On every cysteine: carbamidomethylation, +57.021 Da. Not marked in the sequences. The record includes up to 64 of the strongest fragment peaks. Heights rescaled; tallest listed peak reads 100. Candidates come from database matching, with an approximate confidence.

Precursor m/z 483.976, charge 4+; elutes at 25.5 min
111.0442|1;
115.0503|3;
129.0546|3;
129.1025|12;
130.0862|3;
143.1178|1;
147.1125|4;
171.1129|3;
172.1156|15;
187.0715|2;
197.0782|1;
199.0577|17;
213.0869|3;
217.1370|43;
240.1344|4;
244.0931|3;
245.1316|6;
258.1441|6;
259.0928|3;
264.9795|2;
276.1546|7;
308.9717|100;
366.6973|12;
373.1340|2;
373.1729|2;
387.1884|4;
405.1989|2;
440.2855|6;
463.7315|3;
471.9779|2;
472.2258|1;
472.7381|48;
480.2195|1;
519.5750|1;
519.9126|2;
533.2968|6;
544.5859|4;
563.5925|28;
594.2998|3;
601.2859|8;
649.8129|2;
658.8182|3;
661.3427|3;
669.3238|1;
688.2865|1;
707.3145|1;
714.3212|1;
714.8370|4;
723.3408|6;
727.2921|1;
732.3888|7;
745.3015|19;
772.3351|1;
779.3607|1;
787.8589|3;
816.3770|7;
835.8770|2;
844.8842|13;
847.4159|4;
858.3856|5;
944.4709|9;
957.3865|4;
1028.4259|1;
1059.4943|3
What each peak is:
- 115.05: GG internal
- 143.12: LG-CO internal
- 171.11: LG internal
- 187.07: GE internal
- 213.09: DP internal
- 217.14: a2
- 244.09: GGE internal
- 245.13: b2
- 258.14: y4-H2O^2
- 259.09: y2-H2O
- 366.70: y6^2
- 373.13: GGEE internal
- 373.17: EKD internal
- 387.19: y3-H2O
- 405.20: y3
- 463.73: y8-H2O^2
- 472.74: y8^2
- 533.30: y4
- 544.59: y14^3
- 563.59: y15^3
- 594.30: y10^2
- 601.29: y16^3
- 649.81: y11-H2O^2
- 658.82: y11^2
- 723.34: y12^2
- 732.39: y6
- 787.86: y13^2
- 816.38: y14^2
- 835.88: y15-H2O^2
- 844.88: y15^2
- 847.42: y7
- 944.47: y8
- 1059.49: y9
Proposed peptide: MLGGEEEKDPDAQKKEE (0.99)
Modifications: none | Elemental formula: C79H129N21O33S | Species: Homo sapiens | Order not shown by the fragments: A12-Q13, K15-E17

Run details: Organism(s): Homo sapiens. Note that fragmentation was by HCD.